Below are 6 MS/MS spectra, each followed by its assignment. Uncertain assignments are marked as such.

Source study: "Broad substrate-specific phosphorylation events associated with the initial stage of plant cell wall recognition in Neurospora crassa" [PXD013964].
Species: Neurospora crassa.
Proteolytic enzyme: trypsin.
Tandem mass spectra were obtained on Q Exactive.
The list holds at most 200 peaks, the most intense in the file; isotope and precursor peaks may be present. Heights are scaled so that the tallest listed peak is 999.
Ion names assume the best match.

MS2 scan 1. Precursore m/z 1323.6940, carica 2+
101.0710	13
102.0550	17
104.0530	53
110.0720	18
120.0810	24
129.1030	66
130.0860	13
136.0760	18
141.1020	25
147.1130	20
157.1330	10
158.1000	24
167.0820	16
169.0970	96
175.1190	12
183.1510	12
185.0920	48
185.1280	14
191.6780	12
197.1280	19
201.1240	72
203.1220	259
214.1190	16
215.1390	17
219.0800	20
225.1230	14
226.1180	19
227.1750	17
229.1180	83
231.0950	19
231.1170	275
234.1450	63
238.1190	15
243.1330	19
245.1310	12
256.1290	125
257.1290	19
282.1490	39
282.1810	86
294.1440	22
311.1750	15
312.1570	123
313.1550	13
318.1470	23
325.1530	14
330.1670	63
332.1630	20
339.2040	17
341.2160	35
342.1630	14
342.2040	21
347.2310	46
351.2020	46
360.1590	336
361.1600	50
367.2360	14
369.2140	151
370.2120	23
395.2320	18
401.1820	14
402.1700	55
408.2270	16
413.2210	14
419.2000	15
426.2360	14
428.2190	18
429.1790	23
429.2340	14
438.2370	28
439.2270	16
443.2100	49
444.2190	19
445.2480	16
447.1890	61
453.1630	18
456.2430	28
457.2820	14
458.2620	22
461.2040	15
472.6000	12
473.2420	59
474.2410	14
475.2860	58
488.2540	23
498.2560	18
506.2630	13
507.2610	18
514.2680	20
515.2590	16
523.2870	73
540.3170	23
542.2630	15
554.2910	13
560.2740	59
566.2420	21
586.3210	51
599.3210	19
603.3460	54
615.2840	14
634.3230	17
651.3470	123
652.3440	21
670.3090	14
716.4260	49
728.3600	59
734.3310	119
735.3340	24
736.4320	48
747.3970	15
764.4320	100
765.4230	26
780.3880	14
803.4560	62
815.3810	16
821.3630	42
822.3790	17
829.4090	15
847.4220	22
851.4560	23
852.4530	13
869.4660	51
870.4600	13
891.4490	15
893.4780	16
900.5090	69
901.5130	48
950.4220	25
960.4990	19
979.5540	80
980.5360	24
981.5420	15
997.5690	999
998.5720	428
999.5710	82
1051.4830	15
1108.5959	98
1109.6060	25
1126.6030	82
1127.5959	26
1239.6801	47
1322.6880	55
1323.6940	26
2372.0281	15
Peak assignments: [(147.1130, "y1 +K"), (234.1450, "y2 +S"), (347.2310, "y3 +L"), (475.2860, "y4 +Q"), (603.3460, "y5 +Q"), (716.4260, "y6 +L"), (803.4560, "y7 +S"), (900.5090, "y8 +P"), (997.5690, "y9 +P"), (1126.6030, "y10 +E"), (1239.6801, "y11 +I"), (231.1170, "b2 +MV"), (360.1590, "b3 +E"), (473.2420, "b4 +I"), (560.2740, "b5 +S"), (728.3600, "b7 +PA"), (129.1030, "y1-H2O"), (130.0860, "y1-NH3"), (457.2820, "y4-H2O"), (458.2620, "y4-NH3"), (586.3210, "y5-NH3"), (979.5540, "y9-H2O"), (980.5360, "y9-NH3"), (1108.5959, "y10-H2O"), (542.2630, "b5-H2O"), (203.1220, "a2"), (332.1630, "a3"), (445.2480, "a4"), (141.1020, "PA-CO internal"), (157.1330, "AL-CO internal"), (167.0820, "SP-H2O internal"), (169.0970, "PA internal"), (185.0920, "SP internal"), (185.1280, "AL internal"), (201.1240, "IS internal"), (215.1390, "EI-CO internal"), (225.1230, "EI-H2O internal"), (227.1750, "II internal"), (229.1180, "VE internal"), (238.1190, "SPA-H2O internal"), (243.1330, "EI internal"), (256.1290, "SPA internal"), (282.1810, "PAL internal"), (312.1570, "EIS-H2O internal"), (330.1670, "EIS internal"), (342.2040, "VEI internal"), (369.2140, "ISPA internal"), (426.2360, "PSLQ internal"), (429.2340, "VEIS internal"), (453.1630, "SSYD internal"), (456.2430, "PALSS internal"), (523.2870, "PPSLQ internal"), (554.2910, "PSLQQ internal"), (651.3470, "PPSLQQ internal"), (101.0710, "immonium Q"), (102.0550, "immonium E"), (104.0530, "immonium M"), (136.0760, "immonium Y"), (361.1600, "b3+i"), (474.2410, "b4+i"), (901.5130, "y8+i"), (981.5420, "y9-NH3+i"), (998.5720, "y9+i"), (999.5710, "y9+2i"), (1109.6060, "y10-H2O+i")]
Best hit: MVEISPALSSYDIIEPPSLQQLSK via the M+1 peak, firm, 99%
Neutral mass: 2645.373 Da (M+1 peak) | Order taken from the database: M1-V2, P6-A7, L8-I13

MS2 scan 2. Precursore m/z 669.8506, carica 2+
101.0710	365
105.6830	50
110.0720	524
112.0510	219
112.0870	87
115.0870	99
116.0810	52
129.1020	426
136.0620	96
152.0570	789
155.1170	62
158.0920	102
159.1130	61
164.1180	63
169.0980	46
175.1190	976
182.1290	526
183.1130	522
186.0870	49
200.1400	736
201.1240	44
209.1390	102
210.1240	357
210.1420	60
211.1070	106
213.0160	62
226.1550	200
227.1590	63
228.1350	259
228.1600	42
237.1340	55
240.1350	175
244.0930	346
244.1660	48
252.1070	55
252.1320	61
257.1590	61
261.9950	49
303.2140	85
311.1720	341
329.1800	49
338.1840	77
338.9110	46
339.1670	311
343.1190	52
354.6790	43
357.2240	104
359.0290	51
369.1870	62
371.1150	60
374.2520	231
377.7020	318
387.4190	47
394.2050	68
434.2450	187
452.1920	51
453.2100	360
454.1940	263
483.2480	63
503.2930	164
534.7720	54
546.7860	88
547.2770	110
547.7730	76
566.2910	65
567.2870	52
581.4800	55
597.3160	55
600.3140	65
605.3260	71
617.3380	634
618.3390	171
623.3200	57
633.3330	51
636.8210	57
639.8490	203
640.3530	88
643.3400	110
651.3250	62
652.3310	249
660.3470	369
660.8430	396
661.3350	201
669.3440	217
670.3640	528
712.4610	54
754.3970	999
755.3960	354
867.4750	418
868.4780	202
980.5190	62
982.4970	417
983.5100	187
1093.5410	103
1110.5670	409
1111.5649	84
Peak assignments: [(175.1190, "y1 +R"), (303.2140, "y2 +K"), (374.2520, "y3 +A"), (503.2930, "y4 +E"), (617.3380, "y5 +N"), (754.3970, "y6 +H"), (377.7020, "y6²⁺"), (867.4750, "y7 +I"), (434.2450, "y7²⁺"), (1110.5670, "y9 +QD"), (605.3260, "y10²⁺ +V"), (228.1350, "b2 +QV"), (158.0920, "y1-NH3"), (357.2240, "y3-NH3"), (600.3140, "y5-NH3"), (369.1870, "y6-NH3²⁺"), (483.2480, "y8-NH3²⁺"), (1093.5410, "y9-NH3"), (546.7860, "y9-H2O²⁺"), (547.2770, "y9-NH3²⁺"), (210.1240, "b2-H2O"), (211.1070, "b2-NH3"), (338.1840, "b3-H2O"), (339.1670, "b3-NH3"), (453.2100, "b4-H2O"), (454.1940, "b4-NH3"), (566.2910, "b5-H2O"), (101.0710, "a1"), (200.1400, "a2"), (660.3470, "prec-H2O²⁺"), (660.8430, "prec-NH3²⁺"), (244.0930, "QD internal"), (311.1720, "EAK-H2O internal"), (329.1800, "EAK internal"), (452.1920, "HNEA internal"), (110.0720, "immonium H"), (112.0870, "immonium R-NH3"), (618.3390, "y5+i"), (755.3960, "y6+i"), (868.4780, "y7+i"), (1111.5649, "y9+i")]
Best hit: QVQDIHNEAKR via the M+1 peak, firm, 99%
Neutral mass: 1337.687 Da (M+1 peak) | Order taken from the database: Q3-D4

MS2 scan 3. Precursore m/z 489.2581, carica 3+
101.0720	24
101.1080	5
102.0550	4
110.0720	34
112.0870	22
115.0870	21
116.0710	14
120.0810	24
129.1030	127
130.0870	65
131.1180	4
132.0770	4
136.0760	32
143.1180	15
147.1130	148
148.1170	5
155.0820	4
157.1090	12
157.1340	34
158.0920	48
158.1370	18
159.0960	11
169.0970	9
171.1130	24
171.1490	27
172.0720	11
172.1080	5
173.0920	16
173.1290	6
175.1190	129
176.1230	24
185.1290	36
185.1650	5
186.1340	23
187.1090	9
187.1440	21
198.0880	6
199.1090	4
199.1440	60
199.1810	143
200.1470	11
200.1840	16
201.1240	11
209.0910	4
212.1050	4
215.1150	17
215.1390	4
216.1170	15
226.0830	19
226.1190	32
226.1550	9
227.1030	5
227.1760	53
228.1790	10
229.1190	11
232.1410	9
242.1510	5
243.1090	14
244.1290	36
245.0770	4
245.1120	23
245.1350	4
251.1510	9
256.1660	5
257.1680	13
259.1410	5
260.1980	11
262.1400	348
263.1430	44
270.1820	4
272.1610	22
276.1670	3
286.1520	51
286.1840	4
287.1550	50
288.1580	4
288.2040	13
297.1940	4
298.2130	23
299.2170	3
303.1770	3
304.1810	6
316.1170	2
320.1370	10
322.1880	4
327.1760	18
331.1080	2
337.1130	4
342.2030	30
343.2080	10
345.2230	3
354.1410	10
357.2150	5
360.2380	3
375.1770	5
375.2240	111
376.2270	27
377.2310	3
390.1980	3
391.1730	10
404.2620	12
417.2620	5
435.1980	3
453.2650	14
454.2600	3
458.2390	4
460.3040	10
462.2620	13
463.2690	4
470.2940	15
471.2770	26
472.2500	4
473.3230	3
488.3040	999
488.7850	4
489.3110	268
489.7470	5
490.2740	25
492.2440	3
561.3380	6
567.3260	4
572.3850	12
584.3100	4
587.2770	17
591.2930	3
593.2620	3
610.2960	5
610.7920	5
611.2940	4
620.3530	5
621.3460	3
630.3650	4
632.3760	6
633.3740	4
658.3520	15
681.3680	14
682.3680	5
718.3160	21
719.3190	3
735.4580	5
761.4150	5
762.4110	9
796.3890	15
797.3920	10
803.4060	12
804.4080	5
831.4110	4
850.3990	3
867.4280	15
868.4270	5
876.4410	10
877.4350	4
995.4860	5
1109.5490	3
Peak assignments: [(175.1190, "y1 +R"), (404.2620, "y3 +TK"), (567.3260, "y4 +Y"), (681.3680, "y5 +N"), (796.3890, "y6 +D"), (867.4280, "y7 +A"), (995.4860, "y8 +Q"), (227.1760, "b2 +LL"), (157.1090, "y1-H2O"), (158.0920, "y1-NH3"), (286.1840, "y2-NH3"), (850.3990, "y7-NH3"), (610.2960, "y10-H2O²⁺"), (199.1810, "a2"), (101.0720, "immonium Q"), (101.1080, "immonium K"), (112.0870, "immonium R-NH3"), (136.0760, "immonium Y"), (159.0960, "y1-NH3+i"), (176.1230, "y1+i"), (200.1840, "a2+i"), (228.1790, "b2+i"), (610.7920, "y10-H2O²⁺+i"), (611.2940, "y10-H2O²⁺+2i"), (682.3680, "y5+i"), (797.3920, "y6+i"), (868.4270, "y7+i")]
Best hit: LLQNQADNYTKR via the M+2 peak, good, 85% or LLQN[+0.9840]QADNYTKR via the M+1 peak, speculative, 10%
Either deamidation, or the instrument picked a heavier isotope.
Neutral mass: 1464.752 Da (M+2 peak) | Order taken from the database: Q3-N4, T10-K11

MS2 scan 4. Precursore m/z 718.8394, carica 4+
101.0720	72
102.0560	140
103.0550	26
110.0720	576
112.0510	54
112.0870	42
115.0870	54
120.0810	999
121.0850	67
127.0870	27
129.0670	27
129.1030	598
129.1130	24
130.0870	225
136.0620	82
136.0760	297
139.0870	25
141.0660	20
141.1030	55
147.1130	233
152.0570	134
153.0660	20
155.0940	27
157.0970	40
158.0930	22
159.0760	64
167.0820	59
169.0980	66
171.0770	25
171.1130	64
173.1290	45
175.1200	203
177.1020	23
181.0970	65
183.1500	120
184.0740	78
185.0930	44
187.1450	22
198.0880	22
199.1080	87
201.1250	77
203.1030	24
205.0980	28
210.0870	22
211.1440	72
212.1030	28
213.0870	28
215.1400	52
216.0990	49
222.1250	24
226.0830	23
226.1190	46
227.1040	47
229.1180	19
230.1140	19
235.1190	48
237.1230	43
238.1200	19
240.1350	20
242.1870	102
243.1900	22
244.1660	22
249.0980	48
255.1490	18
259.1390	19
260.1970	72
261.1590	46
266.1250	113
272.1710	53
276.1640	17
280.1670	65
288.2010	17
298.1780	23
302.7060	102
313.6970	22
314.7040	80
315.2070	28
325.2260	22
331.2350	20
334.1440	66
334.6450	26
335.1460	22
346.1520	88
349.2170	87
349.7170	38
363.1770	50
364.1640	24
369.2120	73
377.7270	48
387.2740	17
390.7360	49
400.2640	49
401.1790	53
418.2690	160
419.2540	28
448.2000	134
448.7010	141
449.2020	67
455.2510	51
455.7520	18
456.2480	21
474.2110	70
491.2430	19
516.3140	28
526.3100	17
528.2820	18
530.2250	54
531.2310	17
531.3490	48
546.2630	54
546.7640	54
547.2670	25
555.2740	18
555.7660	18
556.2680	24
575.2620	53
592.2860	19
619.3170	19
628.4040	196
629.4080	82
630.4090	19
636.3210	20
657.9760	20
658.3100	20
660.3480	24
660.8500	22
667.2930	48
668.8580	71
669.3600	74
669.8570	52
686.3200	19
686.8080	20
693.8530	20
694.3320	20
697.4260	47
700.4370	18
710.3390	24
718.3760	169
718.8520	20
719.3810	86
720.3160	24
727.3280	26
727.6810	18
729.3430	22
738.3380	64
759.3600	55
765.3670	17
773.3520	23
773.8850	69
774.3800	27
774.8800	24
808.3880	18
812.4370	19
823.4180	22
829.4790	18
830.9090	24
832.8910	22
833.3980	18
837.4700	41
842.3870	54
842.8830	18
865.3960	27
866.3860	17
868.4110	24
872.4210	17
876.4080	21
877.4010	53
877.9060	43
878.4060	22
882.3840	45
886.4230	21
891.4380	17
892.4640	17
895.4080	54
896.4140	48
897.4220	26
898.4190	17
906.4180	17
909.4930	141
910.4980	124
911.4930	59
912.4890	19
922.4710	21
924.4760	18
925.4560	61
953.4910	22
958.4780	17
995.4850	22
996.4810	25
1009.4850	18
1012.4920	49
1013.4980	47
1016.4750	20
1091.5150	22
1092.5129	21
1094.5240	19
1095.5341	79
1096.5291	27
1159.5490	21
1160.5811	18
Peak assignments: [(147.1130, "y1 +K"), (260.1970, "y2 +L"), (331.2350, "y3 +A"), (418.2690, "y4 +S"), (531.3490, "y5 +I"), (628.4040, "y6 +P"), (314.7040, "y6²⁺"), (227.1040, "b2 +EP"), (364.1640, "b3 +H"), (129.1030, "y1-H2O"), (130.0870, "y1-NH3"), (242.1870, "y2-H2O"), (400.2640, "y4-H2O"), (201.1250, "y4-NH3²⁺"), (697.4260, "y7-H2O"), (349.2170, "y7-H2O²⁺"), (346.1520, "b3-H2O"), (474.2110, "b4-H2O"), (575.2620, "b5-H2O"), (882.3840, "b8-H3PO4"), (877.4010, "b17-H3PO4²⁺"), (102.0560, "a1"), (199.1080, "a2"), (129.0670, "GA internal"), (141.0660, "GT-H2O internal"), (157.0970, "SP-CO internal"), (159.0760, "GT internal"), (167.0820, "SP-H2O internal"), (177.1020, "FG-CO internal"), (183.1500, "PI-CO internal"), (185.0930, "SP internal"), (198.0880, "GTG-H2O internal"), (205.0980, "FG internal"), (211.1440, "PI internal"), (212.1030, "QT-H2O internal"), (216.0990, "GTG internal"), (230.1140, "QT internal"), (235.1190, "PH internal"), (266.1250, "HQ internal"), (280.1670, "SPI-H2O internal"), (298.1780, "SPI internal"), (363.1770, "PHQ internal"), (369.2120, "PISA internal"), (101.0720, "immonium Q"), (110.0720, "immonium H"), (120.0810, "immonium F"), (136.0760, "immonium Y"), (121.0850, "immonium F+i"), (243.1900, "y2-H2O+i"), (315.2070, "y6²⁺+i"), (349.7170, "y7-H2O²⁺+i"), (629.4080, "y6+i"), (630.4090, "y6+2i"), (877.9060, "b17-H3PO4²⁺+i"), (878.4060, "b17-H3PO4²⁺+2i")]
Best hit: EPHQTYGS[+79.9663]LSTFHGTGAFGTSPISALK via the M+1 peak, speculative, 25% or EPHQTYGSLSTFHGTGAFGTS[+79.9663]PISALK via the M+1 peak, speculative, 25% or EPHQTYGSLS[+79.9663]TFHGTGAFGTSPISALK via the M+1 peak, speculative, 15% or EPHQT[+79.9663]YGSLSTFHGTGAFGTSPISALK via the M+1 peak, speculative, 15% or something else, speculative, 20%
The site of the modification is ambiguous.
Neutral mass: 2871.328 Da (M+1 peak)

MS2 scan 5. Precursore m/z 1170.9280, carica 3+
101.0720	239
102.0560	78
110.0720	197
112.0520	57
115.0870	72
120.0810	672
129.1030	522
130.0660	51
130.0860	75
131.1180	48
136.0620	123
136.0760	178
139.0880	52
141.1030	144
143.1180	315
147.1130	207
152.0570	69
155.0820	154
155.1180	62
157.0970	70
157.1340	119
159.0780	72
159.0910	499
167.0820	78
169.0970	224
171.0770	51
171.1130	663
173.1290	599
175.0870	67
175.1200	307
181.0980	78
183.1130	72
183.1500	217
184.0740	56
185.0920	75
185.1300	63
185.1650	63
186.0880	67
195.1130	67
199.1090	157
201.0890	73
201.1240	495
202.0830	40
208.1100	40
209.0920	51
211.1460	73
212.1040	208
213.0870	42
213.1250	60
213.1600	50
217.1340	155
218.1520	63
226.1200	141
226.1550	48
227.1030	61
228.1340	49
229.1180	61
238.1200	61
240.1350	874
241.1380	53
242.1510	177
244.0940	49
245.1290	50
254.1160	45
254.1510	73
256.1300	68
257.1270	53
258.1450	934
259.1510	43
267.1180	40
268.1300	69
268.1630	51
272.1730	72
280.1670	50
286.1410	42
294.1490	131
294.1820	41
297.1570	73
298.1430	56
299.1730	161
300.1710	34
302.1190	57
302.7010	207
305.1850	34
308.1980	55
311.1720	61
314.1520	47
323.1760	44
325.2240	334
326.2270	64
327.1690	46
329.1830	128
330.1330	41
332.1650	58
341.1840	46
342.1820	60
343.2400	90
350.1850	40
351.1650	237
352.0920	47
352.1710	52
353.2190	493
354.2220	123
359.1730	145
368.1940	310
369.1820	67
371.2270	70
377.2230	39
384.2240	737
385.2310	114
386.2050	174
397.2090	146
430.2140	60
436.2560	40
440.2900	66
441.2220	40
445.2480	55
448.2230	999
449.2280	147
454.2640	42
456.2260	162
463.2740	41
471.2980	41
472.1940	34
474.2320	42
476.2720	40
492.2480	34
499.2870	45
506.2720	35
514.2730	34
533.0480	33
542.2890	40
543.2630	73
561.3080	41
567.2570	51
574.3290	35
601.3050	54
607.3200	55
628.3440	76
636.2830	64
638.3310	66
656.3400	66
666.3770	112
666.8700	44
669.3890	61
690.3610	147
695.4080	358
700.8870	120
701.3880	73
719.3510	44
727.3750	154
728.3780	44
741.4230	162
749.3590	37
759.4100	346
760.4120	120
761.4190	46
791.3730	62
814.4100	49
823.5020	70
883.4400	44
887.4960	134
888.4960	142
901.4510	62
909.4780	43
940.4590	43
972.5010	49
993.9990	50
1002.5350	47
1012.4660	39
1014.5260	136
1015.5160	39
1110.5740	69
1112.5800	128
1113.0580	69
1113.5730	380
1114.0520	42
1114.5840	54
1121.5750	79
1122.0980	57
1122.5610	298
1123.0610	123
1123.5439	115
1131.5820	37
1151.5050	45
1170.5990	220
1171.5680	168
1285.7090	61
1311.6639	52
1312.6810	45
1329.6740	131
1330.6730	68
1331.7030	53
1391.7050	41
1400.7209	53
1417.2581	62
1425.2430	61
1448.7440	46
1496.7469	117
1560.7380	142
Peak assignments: [(147.1130, "y1 +K"), (294.1490, "y2 +M[+15.9949]"), (351.1650, "y3 +G"), (448.2230, "y4 +P"), (561.3080, "y5 +I"), (759.4100, "y7 +PT"), (887.4960, "y8 +K"), (574.3290, "y10²⁺ +FI"), (666.3770, "y12²⁺ +PS"), (171.1130, "b2 +GL"), (258.1450, "b3 +S"), (371.2270, "b4 +I"), (499.2870, "b5 +Q"), (129.1030, "y1-H2O"), (130.0860, "y1-NH3"), (384.2240, "y4-CH4SO"), (430.2140, "y4-H2O"), (695.4080, "y7-CH4SO"), (823.5020, "y8-CH4SO"), (700.8870, "y13-H3PO4²⁺"), (240.1350, "b3-H2O"), (353.2190, "b4-H2O"), (143.1180, "a2"), (1170.5990, "prec³⁺"), (302.1190, "PGM[+15.9949] internal"), (311.1720, "SIQ-H2O internal"), (329.1830, "SIQ internal"), (342.1820, "PPF internal"), (352.0920, "PSS[+79.9663] internal"), (359.1730, "PFN internal"), (386.2050, "NSLA internal"), (436.2560, "IQPP internal"), (440.2900, "IKPT internal"), (445.2480, "PSFI internal"), (456.2260, "PPFN internal"), (656.3400, "PPFNSL internal"), (101.0720, "immonium Q"), (102.0560, "immonium E"), (120.0810, "immonium F"), (241.1380, "b3-H2O+i"), (259.1510, "b3+i"), (352.1710, "y3+i"), (354.2220, "b4-H2O+i"), (385.2310, "y4-CH4SO+i"), (449.2280, "y4+i"), (701.3880, "y13-H3PO4²⁺+i"), (760.4120, "y7+i"), (761.4190, "y7+2i"), (888.4960, "y8+i")]
Best hit: GLSIQPPFNSLASSLVSEPSS[+79.9663]PSFIKPTIPGM[+15.9949]K via the M+1 peak, fair, 70% or GLSIQPPFNSLASSLVSEPS[+79.9663]SPSFIKPTIPGM[+15.9949]K via the M+1 peak, speculative, 10% or GLSIQPPFNSLASSLVS[+79.9663]EPSSPSFIKPTIPGM[+15.9949]K via the M+1 peak, speculative, 5% or something else, speculative, 15%
The site of the modification is ambiguous.
Neutral mass: 3509.762 Da (M+1 peak)

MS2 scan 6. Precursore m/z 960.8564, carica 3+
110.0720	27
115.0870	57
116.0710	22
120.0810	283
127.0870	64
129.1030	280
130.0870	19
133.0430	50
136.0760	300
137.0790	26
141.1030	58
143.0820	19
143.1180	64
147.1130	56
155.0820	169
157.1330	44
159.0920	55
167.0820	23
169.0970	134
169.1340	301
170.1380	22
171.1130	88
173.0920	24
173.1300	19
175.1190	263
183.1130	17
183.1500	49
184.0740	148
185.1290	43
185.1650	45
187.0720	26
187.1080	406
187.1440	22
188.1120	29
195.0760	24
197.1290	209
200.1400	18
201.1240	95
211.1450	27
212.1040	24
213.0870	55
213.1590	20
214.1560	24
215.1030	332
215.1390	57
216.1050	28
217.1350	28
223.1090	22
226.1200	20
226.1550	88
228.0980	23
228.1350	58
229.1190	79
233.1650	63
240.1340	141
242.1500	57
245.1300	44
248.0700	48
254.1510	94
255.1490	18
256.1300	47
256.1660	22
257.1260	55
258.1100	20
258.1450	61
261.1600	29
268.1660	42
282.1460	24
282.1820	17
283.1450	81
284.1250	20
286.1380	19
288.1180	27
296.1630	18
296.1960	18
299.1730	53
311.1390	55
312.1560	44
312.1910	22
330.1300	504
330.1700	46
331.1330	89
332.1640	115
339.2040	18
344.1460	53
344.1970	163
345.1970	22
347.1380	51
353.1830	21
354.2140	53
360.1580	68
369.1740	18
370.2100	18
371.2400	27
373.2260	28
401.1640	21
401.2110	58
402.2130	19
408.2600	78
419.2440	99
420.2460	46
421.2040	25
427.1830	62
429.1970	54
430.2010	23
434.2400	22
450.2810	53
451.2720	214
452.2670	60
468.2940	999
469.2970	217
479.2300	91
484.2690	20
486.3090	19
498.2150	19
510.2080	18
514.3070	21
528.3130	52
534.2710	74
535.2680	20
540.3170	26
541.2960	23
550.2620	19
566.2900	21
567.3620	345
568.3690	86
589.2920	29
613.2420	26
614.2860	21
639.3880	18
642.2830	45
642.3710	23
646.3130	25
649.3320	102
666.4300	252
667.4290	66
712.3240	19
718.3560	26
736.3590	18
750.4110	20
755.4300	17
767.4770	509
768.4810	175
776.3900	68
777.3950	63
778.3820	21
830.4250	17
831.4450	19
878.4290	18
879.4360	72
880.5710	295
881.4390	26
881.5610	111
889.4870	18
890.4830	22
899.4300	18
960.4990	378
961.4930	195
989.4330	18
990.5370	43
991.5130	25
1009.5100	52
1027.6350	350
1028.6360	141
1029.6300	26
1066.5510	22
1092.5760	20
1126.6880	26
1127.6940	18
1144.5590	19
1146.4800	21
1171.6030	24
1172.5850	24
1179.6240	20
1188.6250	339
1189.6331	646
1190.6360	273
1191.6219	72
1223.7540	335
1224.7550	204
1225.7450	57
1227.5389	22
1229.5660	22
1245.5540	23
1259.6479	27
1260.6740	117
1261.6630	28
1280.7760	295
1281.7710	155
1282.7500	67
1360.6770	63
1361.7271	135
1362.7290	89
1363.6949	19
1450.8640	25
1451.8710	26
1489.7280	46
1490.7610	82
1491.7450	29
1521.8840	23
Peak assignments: [(175.1190, "y1 +R"), (371.2400, "y3 +PV"), (468.2940, "y4 +P"), (567.3620, "y5 +V"), (666.4300, "y6 +V"), (767.4770, "y7 +T"), (880.5710, "y8 +L"), (1027.6350, "y9 +F"), (1126.6880, "y10 +V"), (1223.7540, "y11 +P"), (1280.7760, "y12 +G"), (1450.8640, "y14 +GL"), (258.1450, "b2 +EK"), (589.2920, "b5 +PAY"), (736.3590, "b6 +F"), (899.4300, "b7 +Y"), (1146.4800, "b9 +SC[+57.0215]"), (1245.5540, "b10 +V"), (354.2140, "y3-NH3"), (450.2810, "y4-H2O"), (451.2720, "y4-NH3"), (240.1340, "b2-H2O"), (169.0970, "b3-H2O²⁺"), (718.3560, "b6-H2O"), (1227.5389, "b10-H2O"), (614.2860, "b10-H2O²⁺"), (228.1350, "GLG internal"), (242.1500, "IAG internal"), (254.1510, "GPV internal"), (268.1660, "LGP internal"), (296.1960, "VVP internal"), (299.1730, "AGLG internal"), (344.1970, "PVF internal"), (347.1380, "SC[+57.0215]V internal"), (479.2300, "PAYF internal"), (120.0810, "immonium F"), (133.0430, "immonium C(cam)"), (136.0760, "immonium Y"), (137.0790, "immonium Y+i"), (345.1970, "PVF internal+i"), (469.2970, "y4+i"), (568.3690, "y5+i"), (667.4290, "y6+i"), (768.4810, "y7+i"), (1028.6360, "y9+i"), (1127.6940, "y10+i"), (1224.7550, "y11+i"), (1281.7710, "y12+i"), (1451.8710, "y14+i")]
Best hit: EKPAYFYSC[+57.0215]VIAGLGPVFLTVVPPVR via the M+1 peak, firm, 99%
Neutral mass: 2879.547 Da (M+1 peak) | Order taken from the database: E1-K2, P3-Y5, S8-C9, I11-A12, G13-L14, P24-V25